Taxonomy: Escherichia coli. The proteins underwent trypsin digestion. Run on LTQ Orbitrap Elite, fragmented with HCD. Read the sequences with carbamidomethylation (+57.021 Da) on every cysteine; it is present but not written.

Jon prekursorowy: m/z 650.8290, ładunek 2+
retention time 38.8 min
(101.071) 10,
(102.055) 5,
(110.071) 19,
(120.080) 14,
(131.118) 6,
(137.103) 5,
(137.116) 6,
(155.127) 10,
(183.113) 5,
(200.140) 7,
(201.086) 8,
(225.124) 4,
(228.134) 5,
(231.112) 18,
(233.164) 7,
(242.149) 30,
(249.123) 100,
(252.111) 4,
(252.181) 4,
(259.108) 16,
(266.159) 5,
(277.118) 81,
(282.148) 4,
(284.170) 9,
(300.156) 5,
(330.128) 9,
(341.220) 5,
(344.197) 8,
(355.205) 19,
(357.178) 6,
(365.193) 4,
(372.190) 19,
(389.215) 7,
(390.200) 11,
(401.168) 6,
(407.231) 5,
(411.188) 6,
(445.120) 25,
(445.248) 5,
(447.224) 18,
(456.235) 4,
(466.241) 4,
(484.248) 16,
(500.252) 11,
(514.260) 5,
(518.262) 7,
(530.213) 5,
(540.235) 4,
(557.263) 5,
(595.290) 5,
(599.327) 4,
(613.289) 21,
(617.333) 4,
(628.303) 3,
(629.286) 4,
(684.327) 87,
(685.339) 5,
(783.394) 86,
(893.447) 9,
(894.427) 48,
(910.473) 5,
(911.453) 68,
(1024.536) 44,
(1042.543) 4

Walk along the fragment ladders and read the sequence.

Converting the precursor at m/z 650.8290 (2+) to neutral mass gives 1299.643 Da.

With water plus a proton (19.018) as the starting point, the y ladder from the C-terminus reads:
y1 155.127: +136.109 = K(+8.01)
y2 284.170: +129.043 = E
y3 355.205: +71.035 = A
y4 484.248: +129.043 = E
y5 613.289: +129.041 = E
y6 684.327: +71.038 = A
y7 783.394: +99.067 = V
y8 911.453: +128.059 = Q
y9 1024.536: +113.083 = L/I
Last y ion to MH+: 276.11 = a gap that may be E + F (this step gives no order)

b fragments, read from the N-terminus, starting with one proton (1.007):
b2 277.118: +276.111 = a gap that may be E + F (this step gives no order)
b3 390.200: +113.082 = L/I
b4 518.262: +128.062 = Q
b5 617.333: +99.071 = V

From these steps alone: (276.111 Da)LQVAEEAEK(+8). Each L may be isoleucine.

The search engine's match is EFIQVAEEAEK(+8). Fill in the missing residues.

276.111 Da is EF, whose residues add up to 276.111.
The peptide's calculated mass is 1299.644 Da.

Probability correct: 99%
Explained peaks: 155.13 [y1], 284.17 [y2], 355.21 [y3], 484.25 [y4], 613.29 [y5], 684.33 [y6], 783.39 [y7], 911.45 [y8], 456.24 [y8^2+], 1024.54 [y9], 277.12 [b2], 390.20 [b3], 518.26 [b4], 617.33 [b5], 137.12 [y1-H2O], 266.16 [y2-H2O], 466.24 [y4-H2O], 893.45 [y8-H2O], 894.43 [y8-NH3], 447.22 [y8-H2O^2+], 259.11 [b2-H2O], 372.19 [b3-H2O], 500.25 [b4-H2O], 102.06 [a1], 249.12 [a2], 200.14 [internal QV-CO], 201.09 [internal AE], 228.13 [internal QV], 242.15 [internal IQ], 300.16 [internal VAE], 330.13 [internal AEE], 341.22 [internal IQV], 389.22 [internal FIQ], 401.17 [internal AEEA], 101.07 [Imm-Q], 120.08 [Imm-F]